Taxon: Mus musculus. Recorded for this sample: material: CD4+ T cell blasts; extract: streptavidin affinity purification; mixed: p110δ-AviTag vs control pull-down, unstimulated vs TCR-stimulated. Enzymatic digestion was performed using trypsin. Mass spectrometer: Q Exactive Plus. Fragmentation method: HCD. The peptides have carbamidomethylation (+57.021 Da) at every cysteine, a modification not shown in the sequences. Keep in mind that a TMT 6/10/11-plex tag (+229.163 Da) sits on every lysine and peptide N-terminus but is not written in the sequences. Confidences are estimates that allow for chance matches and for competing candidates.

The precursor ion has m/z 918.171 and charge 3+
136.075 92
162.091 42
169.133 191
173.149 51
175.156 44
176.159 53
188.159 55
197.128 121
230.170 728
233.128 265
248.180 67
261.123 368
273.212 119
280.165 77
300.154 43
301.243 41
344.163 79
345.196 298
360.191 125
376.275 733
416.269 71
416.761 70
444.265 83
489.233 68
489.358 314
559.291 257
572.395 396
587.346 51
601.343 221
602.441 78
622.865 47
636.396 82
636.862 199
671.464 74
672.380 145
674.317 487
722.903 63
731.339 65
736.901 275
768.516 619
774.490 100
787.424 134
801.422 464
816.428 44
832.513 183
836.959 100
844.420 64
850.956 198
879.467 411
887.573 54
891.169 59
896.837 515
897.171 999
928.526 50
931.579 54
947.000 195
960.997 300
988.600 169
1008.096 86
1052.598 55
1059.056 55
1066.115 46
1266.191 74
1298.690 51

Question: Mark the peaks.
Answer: 376.275 = y1 +K, 489.358 = y2 +I, 636.396 = y3 +M[Oxidation], 832.513 = y5 +PV, 416.761 = y5^2, 1052.598 = y7 +GY, 345.196 = b1 +D, 444.265 = b2 +V, 559.291 = b3 +D, 674.317 = b4 +D, 731.339 = b5 +G, 844.420 = b6 +L, 601.343 = b7^2 +K, 636.862 = b8^2 +A, 672.380 = b9^2 +A, 736.901 = b10^2 +E, 801.422 = b11^2 +E, 850.956 = b12^2 +V, 879.467 = b13^2 +G, 960.997 = b14^2 +Y, 1059.056 = b16^2 +PV, 572.395 = y3-CH4SO, 671.464 = y4-CH4SO, 768.516 = y5-CH4SO, 931.579 = y6-CH4SO, 988.600 = y7-CH4SO, 416.269 = a2, 816.428 = a6, 896.837 = precursor-CH4SO^3, 169.133 = internal PV-CO, 197.128 = internal PV, 233.128 = internal YP-CO, 261.123 = internal YP, 344.163 = internal PVM[Oxidation], 360.191 = internal YPV, 136.075 = immonium Y, 230.170 = cleaved tag, 897.171 = precursor-CH4SO^3 iso1

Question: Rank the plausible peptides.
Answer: DVDDGLKAAEEVGYPVM[Oxidation]IK
Estimated confidence: 99%
Competing matches: n/a

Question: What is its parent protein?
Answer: Acetyl-CoA carboxylase 1 (Acaca, Q5SWU9), residues 292 to 310.

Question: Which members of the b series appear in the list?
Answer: b1, b2, b3, b4, b5, b6, b7, b8, b9, b10, b11, b12, b13, b14 and b16.

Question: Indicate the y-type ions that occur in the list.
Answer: y1, y2, y3, y5 and y7.

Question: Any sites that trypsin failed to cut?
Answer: It contains 1, located after K7.